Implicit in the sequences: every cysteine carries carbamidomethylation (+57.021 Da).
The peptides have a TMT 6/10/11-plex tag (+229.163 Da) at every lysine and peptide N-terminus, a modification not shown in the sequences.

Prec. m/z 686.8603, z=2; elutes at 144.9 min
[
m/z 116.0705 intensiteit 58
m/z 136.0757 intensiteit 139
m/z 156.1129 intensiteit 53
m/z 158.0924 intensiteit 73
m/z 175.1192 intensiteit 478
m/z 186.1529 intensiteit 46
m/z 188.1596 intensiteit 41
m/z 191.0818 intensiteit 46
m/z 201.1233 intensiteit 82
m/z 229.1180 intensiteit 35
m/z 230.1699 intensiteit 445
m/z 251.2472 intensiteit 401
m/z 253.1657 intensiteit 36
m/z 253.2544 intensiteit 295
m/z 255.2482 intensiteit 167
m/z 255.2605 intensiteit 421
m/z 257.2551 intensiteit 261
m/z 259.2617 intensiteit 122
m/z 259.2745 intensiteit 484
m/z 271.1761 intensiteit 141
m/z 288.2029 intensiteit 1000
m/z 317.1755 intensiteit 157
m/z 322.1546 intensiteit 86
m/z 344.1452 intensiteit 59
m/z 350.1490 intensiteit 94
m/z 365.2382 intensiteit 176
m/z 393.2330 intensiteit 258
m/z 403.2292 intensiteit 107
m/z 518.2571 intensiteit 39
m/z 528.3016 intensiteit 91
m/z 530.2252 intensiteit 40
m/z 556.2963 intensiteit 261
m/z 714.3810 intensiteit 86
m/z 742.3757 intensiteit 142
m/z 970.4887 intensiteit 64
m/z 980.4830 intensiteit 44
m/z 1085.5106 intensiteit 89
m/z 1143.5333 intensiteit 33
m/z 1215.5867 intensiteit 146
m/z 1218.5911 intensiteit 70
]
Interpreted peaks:
  175.1192 y1 +R
  288.2029 y2 +I
  403.2292 y3 +D
  518.2571 y4 +D
  980.4830 y7 +YWL
  393.2330 b1 +Y
  556.2963 b2 +Y
  742.3757 b3 +W
  970.4887 b5 +LD
  1085.5106 b6 +D
  158.0924 y1-17
  271.1761 y2-17
  365.2382 a1
  528.3016 a2
  714.3810 a3
  201.1233 int LD-28
  229.1180 int LD
  322.1546 int YW-28
  344.1452 int LDD
  350.1490 int YW
  530.2252 int WLDD
  136.0757 imm. Y
  230.1699 whole tag
Rank 1: YYWLDDIR, very strong
PTMs: only the fixed ones | Chemical formula: C63[13C]4H94N13[15N]O17 | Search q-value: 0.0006 | From protein: phosphoenolpyruvate carboxykinase (GTP) (MGAL_10B018446, A0A8B6CG53) | Position in protein: 606-613

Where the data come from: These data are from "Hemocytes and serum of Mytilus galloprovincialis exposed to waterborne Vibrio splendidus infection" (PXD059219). The sample was obtained from Mytilus galloprovincialis. Recorded for this sample: run type: fraction series; material: hemocytes; tmt mix: 5 control and 5 Vibrio splendidus infected pools; fraction: high pH fraction 5. Digestion: trypsin. Tandem mass spectra were obtained on LTQ Orbitrap Elite.